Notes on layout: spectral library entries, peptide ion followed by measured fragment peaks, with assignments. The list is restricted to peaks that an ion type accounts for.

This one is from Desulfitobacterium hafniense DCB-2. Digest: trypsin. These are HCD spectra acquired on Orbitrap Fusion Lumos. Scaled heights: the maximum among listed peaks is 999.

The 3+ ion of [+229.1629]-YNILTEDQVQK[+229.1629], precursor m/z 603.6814
101.072 ... 53 imm. Q
102.056 ... 58 imm. E
197.131 ... 59 internal-LT-H2O
200.142 ... 43 internal-NI-CO
203.105 ... 147 internal-TE-CO
213.090 ... 47 internal-TE-H2O
215.142 ... 44 internal-LT
227.069 ... 172 internal-ED-H2O
228.137 ... 35 internal-NI
230.173 ... 446 tag ion
231.101 ... 218 internal-TE
244.096 ... 182 internal-DQ
244.161 ... 136 y2-NH3^2
245.080 ... 44 internal-ED
252.674 ... 36 y2^2
328.119 ... 33 internal-TED-H2O
346.129 ... 149 internal-TED
355.130 ... 54 internal-EDQ-H2O
365.244 ... 56 a1
373.141 ... 26 internal-EDQ
376.281 ... 823 y1
393.239 ... 177 b1
479.289 ... 65 a2
486.331 ... 92 y2-H2O
487.315 ... 297 y2-NH3
504.342 ... 999 y2
507.284 ... 752 b2
592.374 ... 279 a3
620.370 ... 727 b3
705.460 ... 32 a4
714.446 ... 83 y4-NH3
731.472 ... 37 y4
733.455 ... 365 b4
816.493 ... 100 b5-H2O
834.504 ... 129 b5
846.500 ... 35 y5
963.549 ... 53 b6
1078.577 ... 118 b7
1206.638 ... 29 b8
1207.640 ... 33 b8+i
Assignment confidence: 0.99

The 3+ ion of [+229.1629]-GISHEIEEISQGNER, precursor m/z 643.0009
102.056 ... 102 imm. E
110.072 ... 536 imm. H
158.094 ... 40 y1-NH3
175.121 ... 195 y1
215.141 ... 123 internal-EI-CO
216.100 ... 51 internal-SQ
230.173 ... 44 tag ion
241.084 ... 33 internal-EE-H2O
243.136 ... 73 internal-EI
259.095 ... 77 internal-EE
287.138 ... 30 y2-NH3
287.195 ... 76 b1
303.685 ... 163 b4-H2O^2
304.165 ... 32 y2
312.690 ... 703 b4^2
354.170 ... 32 internal-EIE-H2O
368.207 ... 32 b5-H2O^2
372.180 ... 60 internal-EIE
372.285 ... 109 a2
377.212 ... 987 b5^2
400.280 ... 244 b2
401.182 ... 48 y3-NH3
433.755 ... 172 b6^2
458.204 ... 47 y4-NH3
459.318 ... 98 a3
469.302 ... 180 b3-H2O
475.231 ... 155 y4
487.313 ... 999 b3
489.272 ... 25 b7-H2O^2
498.277 ... 195 b7^2
553.794 ... 30 b8-H2O^2
562.799 ... 97 b8^2
586.264 ... 69 y5-NH3
596.378 ... 163 a4
603.291 ... 103 y5
606.363 ... 50 b4-H2O
624.373 ... 350 b4
673.297 ... 56 y6-NH3
690.323 ... 572 y6
725.422 ... 74 a5
753.417 ... 260 b5
803.408 ... 318 y7
866.503 ... 33 b6
914.442 ... 70 y8-H2O
932.452 ... 305 y8
995.546 ... 30 b7
1043.485 ... 96 y9-H2O
1061.496 ... 407 y9
1174.581 ... 186 y10
1303.624 ... 49 y11
Assignment confidence: 0.99

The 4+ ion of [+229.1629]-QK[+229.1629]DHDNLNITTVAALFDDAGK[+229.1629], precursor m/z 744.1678
120.082 ... 256 imm. F
230.172 ... 242 tag ion
231.063 ... 45 internal-DD
376.279 ... 155 y1
399.556 ... 88 b6^3
415.764 ... 78 b3^2
433.301 ... 330 y2
437.250 ... 131 b7^3
475.265 ... 461 b8^3
504.338 ... 442 y3
512.960 ... 231 b9^3
541.808 ... 163 b5^2
598.830 ... 203 b6^2
619.366 ... 216 y4
655.373 ... 171 b7^2
698.396 ... 55 b15^3
703.881 ... 45 b8-NH3^2
712.394 ... 999 b8^2
716.383 ... 46 y5-H2O
734.394 ... 640 y5
768.936 ... 386 b9^2
810.455 ... 201 b10-H2O^2
819.460 ... 122 b10^2
830.520 ... 105 b3
860.979 ... 437 b11-H2O^2
863.452 ... 39 y6-H2O
869.985 ... 157 b11^2
881.463 ... 381 y6
910.513 ... 100 b12-H2O^2
919.521 ... 57 b12^2
955.038 ... 132 b13^2
990.557 ... 61 b14^2
994.547 ... 59 y7
1065.586 ... 51 y8
Assignment confidence: 0.99